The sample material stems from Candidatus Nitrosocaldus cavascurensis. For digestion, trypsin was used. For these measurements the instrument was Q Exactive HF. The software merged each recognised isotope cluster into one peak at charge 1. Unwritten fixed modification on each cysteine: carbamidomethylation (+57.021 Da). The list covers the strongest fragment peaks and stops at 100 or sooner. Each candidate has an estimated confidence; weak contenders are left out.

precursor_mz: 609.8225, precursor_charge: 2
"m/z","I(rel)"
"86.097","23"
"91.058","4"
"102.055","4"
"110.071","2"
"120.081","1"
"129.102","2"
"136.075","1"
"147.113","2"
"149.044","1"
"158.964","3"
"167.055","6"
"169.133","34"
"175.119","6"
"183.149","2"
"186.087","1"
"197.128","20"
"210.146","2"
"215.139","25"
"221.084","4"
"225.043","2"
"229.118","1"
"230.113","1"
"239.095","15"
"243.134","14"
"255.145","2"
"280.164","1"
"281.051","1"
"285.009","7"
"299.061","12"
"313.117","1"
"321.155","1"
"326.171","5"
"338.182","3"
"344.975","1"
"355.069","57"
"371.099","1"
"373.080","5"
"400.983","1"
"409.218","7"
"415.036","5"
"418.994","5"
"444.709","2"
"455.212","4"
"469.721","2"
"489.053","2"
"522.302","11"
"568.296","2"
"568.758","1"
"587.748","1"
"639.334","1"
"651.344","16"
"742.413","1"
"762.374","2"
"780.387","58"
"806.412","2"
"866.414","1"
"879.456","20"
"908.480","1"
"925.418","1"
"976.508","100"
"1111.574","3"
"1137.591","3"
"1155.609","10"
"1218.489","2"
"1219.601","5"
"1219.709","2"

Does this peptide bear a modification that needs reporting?
The answer is no.

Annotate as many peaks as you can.
175.119 y1 +R
338.182 y2 +Y
409.218 y3 +A
522.302 y4 +I
651.344 y5 +E
780.387 y6 +E
879.456 y7 +V
976.508 y8 +P
243.134 b2 +LE
568.296 b5 +PVE
321.155 y2-NH3
762.374 y6-H2O
215.139 a2
169.133 internal-PV-CO
197.128 internal-PV
229.118 internal-VE
326.171 internal-EPV
455.212 internal-EPVE
639.334 internal-PVEEIA
86.097 immonium L/I
102.055 immonium E
136.075 immonium Y

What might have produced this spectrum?
LEPVEEIAYR (0.99)